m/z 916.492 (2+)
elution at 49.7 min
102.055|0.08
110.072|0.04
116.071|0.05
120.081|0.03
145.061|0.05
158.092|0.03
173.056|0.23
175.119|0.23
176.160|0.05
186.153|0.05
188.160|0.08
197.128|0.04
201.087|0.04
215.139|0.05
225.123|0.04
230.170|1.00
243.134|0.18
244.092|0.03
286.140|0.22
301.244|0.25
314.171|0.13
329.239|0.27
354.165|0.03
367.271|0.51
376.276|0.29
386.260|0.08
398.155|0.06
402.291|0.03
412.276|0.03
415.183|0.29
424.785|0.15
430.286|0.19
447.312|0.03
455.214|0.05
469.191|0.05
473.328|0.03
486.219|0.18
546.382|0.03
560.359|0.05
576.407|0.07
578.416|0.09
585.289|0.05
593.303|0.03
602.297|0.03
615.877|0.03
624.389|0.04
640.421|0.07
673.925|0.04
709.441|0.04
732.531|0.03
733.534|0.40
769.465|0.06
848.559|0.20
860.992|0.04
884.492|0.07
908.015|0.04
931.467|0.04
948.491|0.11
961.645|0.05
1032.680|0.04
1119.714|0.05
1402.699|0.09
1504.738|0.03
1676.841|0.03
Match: [TMT6plex]-VTPLEDQQVFVGDR [confident, 99%]
Modified residues: a TMT 6/10/11-plex tag on the N-terminus; Formula: C78[13C]4H131N20[15N]O26; Theoretical neutral mass: 1830.9679 Da; Explained intensity: 41%; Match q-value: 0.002; From protein: Myosin-binding protein C, fast-type (Mybpc2, Q5XKE0); Taxon: Mus musculus; Termini: one end was not made by the enzyme; Order taken from the database: P3-L4, Q7-V9, F10-D13
Interpreted peaks: 102.06 = immonium E | 120.08 = immonium F | 158.09 = y1-NH3 | 175.12 = y1 | 230.17 = intact tag | 301.24 = a1 | 329.24 = b1 | 402.29 = a2 | 412.28 = b2-H2O | 430.29 = b2 | 455.21 = internal PLED | 486.22 = internal LEDQ | 593.30 = y5 | 640.42 = b4 | 769.47 = b5 | 884.49 = b6 | 931.47 = y8-NH3 | 948.49 = y8 | 1402.70 = y12

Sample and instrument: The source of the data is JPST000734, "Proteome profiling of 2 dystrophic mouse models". Source organism: Mus musculus. Recorded for this sample: strain: C57BL/6 background; material: tibialis anterior muscle; health: mixed: healthy and Duchenne muscular dystrophy models; time: 16 weeks of age; multiplexed genotypes: wild type, mdx, mdx52 (3 mice each); fraction: IEF fraction 16. Digested with trypsin. The fragmentation method was HCD, and the measurements were made on Q Exactive.